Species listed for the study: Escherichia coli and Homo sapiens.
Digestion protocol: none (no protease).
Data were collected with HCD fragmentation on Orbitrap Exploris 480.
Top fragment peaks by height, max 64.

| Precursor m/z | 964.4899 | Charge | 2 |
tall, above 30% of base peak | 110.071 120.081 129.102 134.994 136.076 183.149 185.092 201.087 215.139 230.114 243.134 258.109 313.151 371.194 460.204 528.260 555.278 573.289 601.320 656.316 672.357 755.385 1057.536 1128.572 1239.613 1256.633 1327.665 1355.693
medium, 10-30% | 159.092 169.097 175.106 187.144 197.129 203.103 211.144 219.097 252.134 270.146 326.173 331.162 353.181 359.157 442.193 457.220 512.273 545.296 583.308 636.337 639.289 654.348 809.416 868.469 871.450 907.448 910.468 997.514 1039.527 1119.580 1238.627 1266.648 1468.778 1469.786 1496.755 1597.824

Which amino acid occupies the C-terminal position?
Residue: alanine (A).

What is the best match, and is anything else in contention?
TTQELVQAFTHAPATLEA
Posterior probability: 99%

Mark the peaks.
m/z 110.071: Imm-H
m/z 120.081: Imm-F
m/z 169.097: internal AP
m/z 175.106: a2
m/z 185.092: b2-18
m/z 187.144: internal TL-28
m/z 197.129: internal TL-18
m/z 201.087: y2-18
m/z 203.103: b2
m/z 215.139: internal TL
m/z 219.097: y2
m/z 230.114: internal TQ
m/z 243.134: internal EL
m/z 252.134: internal PAT-18
m/z 258.109: internal QE
m/z 270.146: internal PAT
m/z 313.151: b3-18
m/z 331.162: b3
m/z 353.181: internal QEL-18
m/z 359.157: internal TQE
m/z 371.194: internal QEL
m/z 442.193: b4-18
m/z 457.220: internal AFTH
m/z 460.204: b4
m/z 512.273: internal PATLE
m/z 545.296: a5
m/z 555.278: b5-18
m/z 573.289: b5
m/z 583.308: y6-18
m/z 601.320: y6
m/z 654.348: b6-18
m/z 672.357: b6
m/z 809.416: y8
m/z 871.450: b8
m/z 910.468: y9
m/z 1039.527: y10-18
m/z 1057.536: y10
m/z 1119.580: b10
m/z 1128.572: y11
m/z 1238.627: b11-18
m/z 1239.613: b11-17
m/z 1256.633: b11
m/z 1327.665: b12
m/z 1355.693: y13
m/z 1468.778: y14
m/z 1469.786: y14 13C
m/z 1597.824: y15

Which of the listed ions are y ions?
y2, y6, y8, y9, y10, y11, y13, y14 and y15.

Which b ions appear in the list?
b2, b3, b4, b5, b6, b8, b10, b11 and b12.

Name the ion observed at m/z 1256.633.
The ion b11 gives the peak at m/z 1256.633; it corresponds to the first 11 residues (TTQELVQAFTH), charge 1+.

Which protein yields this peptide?
Activator of 90 kDa heat shock protein ATPase homolog 1 (AHSA1, O95433, Homo sapiens), residues 227 to 244.